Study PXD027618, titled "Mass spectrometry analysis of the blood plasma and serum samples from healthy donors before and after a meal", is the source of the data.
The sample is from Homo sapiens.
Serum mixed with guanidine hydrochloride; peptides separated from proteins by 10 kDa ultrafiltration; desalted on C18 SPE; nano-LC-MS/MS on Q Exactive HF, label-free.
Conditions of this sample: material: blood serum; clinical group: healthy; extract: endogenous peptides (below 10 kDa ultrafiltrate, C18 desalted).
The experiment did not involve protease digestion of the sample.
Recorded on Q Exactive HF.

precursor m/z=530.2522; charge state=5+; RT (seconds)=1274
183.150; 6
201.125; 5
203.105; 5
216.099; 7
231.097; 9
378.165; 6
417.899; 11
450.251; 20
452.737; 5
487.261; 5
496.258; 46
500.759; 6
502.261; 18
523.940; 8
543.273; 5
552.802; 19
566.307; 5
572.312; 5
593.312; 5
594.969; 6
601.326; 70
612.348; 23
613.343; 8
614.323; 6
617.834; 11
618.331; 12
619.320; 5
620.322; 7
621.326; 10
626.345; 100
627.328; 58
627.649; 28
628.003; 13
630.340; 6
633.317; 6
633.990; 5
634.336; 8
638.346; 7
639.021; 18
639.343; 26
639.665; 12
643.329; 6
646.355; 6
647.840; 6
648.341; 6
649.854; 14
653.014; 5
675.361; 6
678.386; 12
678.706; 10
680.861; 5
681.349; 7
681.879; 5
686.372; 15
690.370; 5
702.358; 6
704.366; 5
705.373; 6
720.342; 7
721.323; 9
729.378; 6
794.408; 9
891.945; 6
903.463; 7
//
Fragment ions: y3^2+ +RTE (203.105); y4 +P (502.261); y5 +V (601.326); y6 +Q (729.378); y8 +SS (903.463); y15^2+ (891.945); y15^3+ (594.969); y16^3+ +P (627.328); b2 +TE (231.097); b3 +F (378.165)
Leading candidate: TEFM[Oxidation]QDPDEEHLKKSSQVPRTE [90%]
Modifications: oxidation on M4 | Calculated monoisotopic mass: 2646.2232 Da | Mass error: +0.5 ppm | Explained intensity: 24% | Bond coverage: 9 of 21 | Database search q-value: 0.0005 | Organism: Homo sapiens